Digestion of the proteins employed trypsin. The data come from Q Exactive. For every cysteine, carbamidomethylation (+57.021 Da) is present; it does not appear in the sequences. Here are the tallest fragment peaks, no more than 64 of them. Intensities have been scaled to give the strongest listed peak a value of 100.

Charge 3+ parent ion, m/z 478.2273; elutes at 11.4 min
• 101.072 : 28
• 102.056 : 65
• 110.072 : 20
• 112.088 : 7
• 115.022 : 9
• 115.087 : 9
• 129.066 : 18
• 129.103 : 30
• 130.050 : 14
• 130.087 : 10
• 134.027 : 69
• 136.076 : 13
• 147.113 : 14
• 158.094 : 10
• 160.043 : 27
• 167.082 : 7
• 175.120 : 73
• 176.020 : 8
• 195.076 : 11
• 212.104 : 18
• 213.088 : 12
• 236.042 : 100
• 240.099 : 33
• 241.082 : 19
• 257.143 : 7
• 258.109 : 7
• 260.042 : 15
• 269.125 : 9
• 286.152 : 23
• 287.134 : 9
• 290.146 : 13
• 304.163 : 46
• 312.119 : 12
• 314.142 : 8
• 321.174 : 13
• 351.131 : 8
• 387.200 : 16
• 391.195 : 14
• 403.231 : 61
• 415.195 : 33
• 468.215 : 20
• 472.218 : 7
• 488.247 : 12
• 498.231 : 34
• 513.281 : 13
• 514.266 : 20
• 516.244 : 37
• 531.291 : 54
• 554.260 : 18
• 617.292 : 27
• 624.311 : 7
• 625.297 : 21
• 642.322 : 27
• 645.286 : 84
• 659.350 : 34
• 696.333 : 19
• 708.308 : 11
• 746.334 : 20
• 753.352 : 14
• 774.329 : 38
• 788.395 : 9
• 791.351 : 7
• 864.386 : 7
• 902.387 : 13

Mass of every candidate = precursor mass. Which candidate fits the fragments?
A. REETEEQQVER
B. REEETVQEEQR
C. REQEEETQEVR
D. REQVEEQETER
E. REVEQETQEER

Option A. Matched b and y ion counts: 12 for A, 5 for B, 5 for C, 7 for D and 6 for E.

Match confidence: 99%
Peak identities:
m/z 101.07: immonium Q
m/z 102.06: immonium E
m/z 112.09: immonium R-NH3
m/z 158.09: y1-NH3
m/z 175.12: y1
m/z 240.10: int EQ-H2O
m/z 257.14: y4-H2O++
m/z 258.11: int EQ
m/z 269.13: b2-NH3
m/z 286.15: b2
m/z 287.13: y2-NH3
m/z 304.16: y2
m/z 314.14: b5-H2O++
m/z 321.17: y5-H2O++
m/z 387.20: a3
m/z 403.23: y3
m/z 415.20: b3
m/z 488.25: a4
m/z 498.23: b4-H2O
m/z 513.28: y4-H2O
m/z 514.27: y4-NH3
m/z 516.24: b4
m/z 531.29: y4
m/z 617.29: a5
m/z 642.32: y5-NH3
m/z 645.29: b5
m/z 659.35: y5
m/z 746.33: a6
m/z 774.33: b6
m/z 788.40: y6
m/z 902.39: b7